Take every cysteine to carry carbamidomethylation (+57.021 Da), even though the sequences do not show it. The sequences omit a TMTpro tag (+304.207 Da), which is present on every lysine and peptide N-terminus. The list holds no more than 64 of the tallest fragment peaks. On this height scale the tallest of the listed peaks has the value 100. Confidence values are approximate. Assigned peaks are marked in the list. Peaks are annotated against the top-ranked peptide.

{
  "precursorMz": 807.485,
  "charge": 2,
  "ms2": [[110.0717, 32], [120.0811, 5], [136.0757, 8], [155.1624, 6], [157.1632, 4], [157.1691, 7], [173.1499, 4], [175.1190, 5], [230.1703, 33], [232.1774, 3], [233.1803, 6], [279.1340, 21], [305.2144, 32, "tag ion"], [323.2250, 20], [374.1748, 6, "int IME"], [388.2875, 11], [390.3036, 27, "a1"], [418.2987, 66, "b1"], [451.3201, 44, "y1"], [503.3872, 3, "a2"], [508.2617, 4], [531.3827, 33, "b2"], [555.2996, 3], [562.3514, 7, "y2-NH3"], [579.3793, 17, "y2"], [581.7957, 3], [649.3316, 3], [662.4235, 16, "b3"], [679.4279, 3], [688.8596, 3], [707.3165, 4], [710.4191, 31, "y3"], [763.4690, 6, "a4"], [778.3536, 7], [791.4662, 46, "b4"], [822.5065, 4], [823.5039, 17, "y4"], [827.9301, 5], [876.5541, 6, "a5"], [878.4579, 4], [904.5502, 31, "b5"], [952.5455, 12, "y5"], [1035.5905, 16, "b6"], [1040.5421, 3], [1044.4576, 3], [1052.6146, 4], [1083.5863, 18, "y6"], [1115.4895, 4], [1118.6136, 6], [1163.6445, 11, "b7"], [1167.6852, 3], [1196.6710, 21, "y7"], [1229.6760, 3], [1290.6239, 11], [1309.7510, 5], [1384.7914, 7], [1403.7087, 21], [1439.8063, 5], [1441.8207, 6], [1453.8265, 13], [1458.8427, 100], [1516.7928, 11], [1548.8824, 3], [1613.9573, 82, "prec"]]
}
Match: IIMEIMQK (near certain)
Modified residues: only the fixed ones
Chemical formula: C60[13C]14H130N12[15N]4O18S2
Explained intensity: 57%
Cleavages seen: 7 of 7
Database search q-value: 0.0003
From protein: Insulin-like growth factor 2 mRNA-binding protein 3 (IGF2BP3, A0A9F2KWG3)
Species: Python bivittatus
Observed mass: 1612.955 Da
Order taken from the database: none

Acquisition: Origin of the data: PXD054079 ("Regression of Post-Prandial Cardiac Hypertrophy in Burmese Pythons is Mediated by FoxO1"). Taxonomy: Python bivittatus. Sample conditions: material: heart ventricle tissue; mixed: pooled feeding timepoints (TMT multiplex). Digestion protease: trypsin. The mass spectrometer used for acquisition was Q Exactive HF-X. Fragment m/z values are singly charged equivalents where a charge could be assigned, and as recorded otherwise.